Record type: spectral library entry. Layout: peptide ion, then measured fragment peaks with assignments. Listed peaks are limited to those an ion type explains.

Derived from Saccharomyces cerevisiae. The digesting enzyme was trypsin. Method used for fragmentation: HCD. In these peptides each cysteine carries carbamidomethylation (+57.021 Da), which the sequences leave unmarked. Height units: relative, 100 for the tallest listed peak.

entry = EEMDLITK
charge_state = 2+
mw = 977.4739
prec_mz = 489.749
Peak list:
248.16 = 100 [y2]
104.05 = 73 [Imm-M]
589.36 = 67 [y5]
86.10 = 52 [Imm-L/I]
720.40 = 48 [y6]
84.05 = 47 [Imm-E-H2O]
147.11 = 44 [y1]
361.25 = 38 [y3]
129.10 = 36 [y1-H2O]
487.16 = 35 [b4-H2O]
474.33 = 32 [y4]
231.10 = 29 [a2]
247.08 = 29 [internal MD]
241.08 = 28 [b2-H2O]
130.09 = 27 [y1-NH3]
360.16 = 22 [internal MDL]
102.06 = 21 [a1]
84.08 = 21 [Imm-K-NH3]
230.15 = 16 [y2-H2O]
372.13 = 16 [b3-H2O]
215.14 = 11 [internal IT]
259.10 = 11 [b2]
229.12 = 10 [internal DL]
201.13 = 9 [internal DL-CO]
360.71 = 6 [y6++]
342.21 = 6 [internal DLI]
443.26 = 5 [internal DLIT]
197.13 = 5 [internal IT-H2O]
849.45 = 5 [y7]
END
Estimated probability: 99%

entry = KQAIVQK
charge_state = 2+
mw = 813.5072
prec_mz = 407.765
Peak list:
84.08 = 100 [Imm-K-NH3]
129.10 = 68 [y1-H2O]
147.11 = 23 [y1]
101.07 = 18 [Imm-Q]
84.05 = 16 [Imm-Q-NH3]
130.09 = 16 [y1-NH3]
72.08 = 14 [Imm-V]
258.15 = 14 [y2-NH3]
240.14 = 12 [b2-NH3]
257.16 = 10 [b2]
86.10 = 9 [Imm-L/I]
313.19 = 8 [internal QAI]
275.17 = 8 [y2]
374.24 = 7 [y3]
239.15 = 7 [b2-H2O]
101.11 = 5 [a1]
558.37 = 4 [y5]
311.17 = 4 [b3-NH3]
441.29 = 3 [b4]
424.26 = 3 [b4-NH3]
540.36 = 2 [b5]
412.26 = 2 [internal QAIV]
328.20 = 2 [b3]
END
Estimated probability: 99%

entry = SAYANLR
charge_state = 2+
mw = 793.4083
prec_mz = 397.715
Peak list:
136.08 = 100 [Imm-Y]
131.08 = 84 [a2]
473.29 = 63 [y4]
636.35 = 61 [y5]
175.12 = 37 [y1]
86.10 = 29 [Imm-L/I]
402.25 = 21 [y3]
159.08 = 20 [b2]
207.12 = 17 [internal AY-CO]
87.06 = 12 [Imm-N]
389.20 = 10 [precursor-NH3++]
235.11 = 7 [internal AY]
158.09 = 7 [y1-NH3]
349.15 = 7 [internal YAN]
385.22 = 6 [y3-NH3]
271.18 = 6 [y2-NH3]
707.39 = 5 [y6]
288.21 = 4 [y2]
228.14 = 4 [internal NL]
200.14 = 4 [internal NL-CO]
456.26 = 4 [y4-NH3]
186.09 = 4 [internal AN]
619.33 = 3 [y5-NH3]
112.09 = 3 [Imm-R-NH3]
END
Estimated probability: 99%

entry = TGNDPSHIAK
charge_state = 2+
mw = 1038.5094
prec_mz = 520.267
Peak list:
86.10 = 100 [Imm-L/I]
110.07 = 9 [Imm-H]
652.39 = 8 [y6]
201.13 = 5 [y2-NH3]
159.08 = 3 [b2]
147.11 = 3 [y1]
87.06 = 3 [Imm-N]
218.15 = 3 [y2]
129.10 = 3 [y1-H2O]
371.12 = 2 [b4-NH3]
388.15 = 2 [b4]
131.08 = 2 [a2]
273.12 = 2 [b3]
130.09 = 2 [y1-NH3]
84.08 = 1 [Imm-K-NH3]
END
Estimated probability: 99%